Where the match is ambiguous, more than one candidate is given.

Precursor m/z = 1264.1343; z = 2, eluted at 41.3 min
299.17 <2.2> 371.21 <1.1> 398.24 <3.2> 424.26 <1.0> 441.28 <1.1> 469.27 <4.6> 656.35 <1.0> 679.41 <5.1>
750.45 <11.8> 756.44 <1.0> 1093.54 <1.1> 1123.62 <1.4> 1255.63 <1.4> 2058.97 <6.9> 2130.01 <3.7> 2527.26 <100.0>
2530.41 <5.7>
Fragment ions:
b_9+	750.45
y_21+	2058.97
b_8+	679.41
b_6+	469.27
y_22+	2130.01
b_5+	398.24
b_4+	299.17
a_6+	441.28
Proposed peptides:
- AGVAVAPIAPSSTPESIAGMVADC(+57.02)GAK [60%]
- other [40%]
Observed mass: 2526.254 Da

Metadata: Biological source: Caulobacter vibrioides NA1000. Sample details: strain: NA1000; material: whole cells. enzyme=trypsin. The experiment used timsTOF Pro as its mass spectrometer.